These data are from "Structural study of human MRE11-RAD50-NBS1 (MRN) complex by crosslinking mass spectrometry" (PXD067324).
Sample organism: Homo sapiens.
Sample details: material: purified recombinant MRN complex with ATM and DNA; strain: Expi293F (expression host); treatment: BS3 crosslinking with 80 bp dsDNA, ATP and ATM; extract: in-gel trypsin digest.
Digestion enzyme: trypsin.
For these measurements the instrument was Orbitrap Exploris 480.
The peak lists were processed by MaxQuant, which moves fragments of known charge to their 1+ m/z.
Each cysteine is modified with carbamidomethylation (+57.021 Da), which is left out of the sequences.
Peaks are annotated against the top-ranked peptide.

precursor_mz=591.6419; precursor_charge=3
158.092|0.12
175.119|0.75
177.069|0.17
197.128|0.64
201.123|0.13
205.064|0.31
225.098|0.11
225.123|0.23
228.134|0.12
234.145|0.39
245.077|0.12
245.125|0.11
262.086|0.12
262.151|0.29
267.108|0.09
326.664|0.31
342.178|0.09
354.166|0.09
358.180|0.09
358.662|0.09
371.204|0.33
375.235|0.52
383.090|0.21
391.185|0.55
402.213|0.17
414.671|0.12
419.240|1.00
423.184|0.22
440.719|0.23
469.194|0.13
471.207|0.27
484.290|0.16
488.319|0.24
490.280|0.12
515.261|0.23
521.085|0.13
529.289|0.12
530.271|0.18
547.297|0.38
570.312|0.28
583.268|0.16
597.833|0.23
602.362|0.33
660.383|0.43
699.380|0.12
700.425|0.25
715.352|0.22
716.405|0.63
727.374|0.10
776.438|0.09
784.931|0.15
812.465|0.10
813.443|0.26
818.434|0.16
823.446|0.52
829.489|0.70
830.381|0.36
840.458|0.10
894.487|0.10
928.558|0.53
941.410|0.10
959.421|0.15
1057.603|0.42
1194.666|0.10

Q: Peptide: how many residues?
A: Its length is 16 residues.

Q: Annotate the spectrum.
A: 175.119 [y1], 262.151 [y2], 375.235 [y3], 488.319 [y4], 602.362 [y5], 716.405 [y6], 829.489 [y7], 928.558 [y8], 1057.603 [y9], 1194.666 [y10], 597.833 [y10(2+)], 784.931 [y14(2+)], 813.443 [y15(2+)], 205.064 [b2], 262.086 [b3], 358.662 [b7(2+)], 423.184 [b8(2+)], 158.092 [y1-NH3], 245.125 [y2-NH3], 699.380 [y6-NH3], 812.465 [y7-NH3], 515.261 [b6-CH4SO], 177.069 [a2], 570.312 [parent-CH4SO(3+)], 201.123 [int. IS], 228.134 [int. LN], 267.108 [int. HE], 342.178 [int. LNN]

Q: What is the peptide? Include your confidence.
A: M(ox)GGLGFHEVLNNLISR
Certainty: very high, 99%
Not ruled out: none

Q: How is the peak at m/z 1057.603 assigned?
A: The peak at m/z 1057.603 comes from y9, that is, the last 9 residues (EVLNNLISR), charge 1+.

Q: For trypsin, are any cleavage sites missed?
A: It has none.